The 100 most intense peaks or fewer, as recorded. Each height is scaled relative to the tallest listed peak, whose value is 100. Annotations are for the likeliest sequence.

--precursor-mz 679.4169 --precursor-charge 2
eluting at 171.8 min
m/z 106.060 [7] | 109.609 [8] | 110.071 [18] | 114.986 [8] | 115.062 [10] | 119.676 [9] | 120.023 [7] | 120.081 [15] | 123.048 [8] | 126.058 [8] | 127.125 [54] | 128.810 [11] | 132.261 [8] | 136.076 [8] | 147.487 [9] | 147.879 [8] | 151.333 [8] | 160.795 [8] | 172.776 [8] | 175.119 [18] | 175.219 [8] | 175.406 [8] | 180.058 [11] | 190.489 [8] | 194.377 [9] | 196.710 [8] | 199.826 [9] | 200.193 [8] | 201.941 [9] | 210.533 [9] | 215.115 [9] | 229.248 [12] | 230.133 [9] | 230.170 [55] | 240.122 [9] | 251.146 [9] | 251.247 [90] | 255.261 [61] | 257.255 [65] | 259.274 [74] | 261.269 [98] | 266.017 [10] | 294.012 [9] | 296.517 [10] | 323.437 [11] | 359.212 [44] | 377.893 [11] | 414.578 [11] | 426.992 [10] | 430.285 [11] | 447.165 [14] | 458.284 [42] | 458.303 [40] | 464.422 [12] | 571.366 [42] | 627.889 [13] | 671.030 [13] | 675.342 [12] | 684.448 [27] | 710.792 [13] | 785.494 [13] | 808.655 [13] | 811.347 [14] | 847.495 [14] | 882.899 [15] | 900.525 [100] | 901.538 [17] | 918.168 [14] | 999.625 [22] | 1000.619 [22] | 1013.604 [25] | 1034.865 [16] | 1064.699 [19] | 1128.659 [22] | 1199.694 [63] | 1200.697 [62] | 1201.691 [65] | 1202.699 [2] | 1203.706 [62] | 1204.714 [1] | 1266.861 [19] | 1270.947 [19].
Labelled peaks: y1 +R at 175.12 | y4 +LIG at 458.30 | y9 at 999.63 | b1 +(tmt)-E at 359.21 | b2 +V at 458.28 | b3 +L at 571.37 | b4 +L at 684.45 | b5 +T at 785.49 | b6 +D at 900.53 | b7 +L at 1013.60 | y2-NH3 at 215.12 | a2 at 430.29 | intact tag at 230.17 | tag reporter at 127.13
Candidates:
1. (tmt)-EVLLTDLIGR (prob. 99%)
Mods: a TMT 6/10/11-plex tag on the N-terminus | Theoretical neutral mass: 1356.8180 Da | Precursor mass error: +1.0 ppm | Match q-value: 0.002 | Precursor neutral mass: 1356.819 Da | Residues whose order the peaks leave open: I8-G9

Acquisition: Taxon: Mytilus galloprovincialis. Recorded for this sample: run type: fraction series; material: gills; mixed conditions: control, solvent control (acetone) and TDCPP 10 µg/L at 7 and 28 days; extract: high pH reversed-phase peptide fraction; fraction: fraction 5. Enzyme: trypsin. Tandem mass spectra were obtained on LTQ Orbitrap Elite.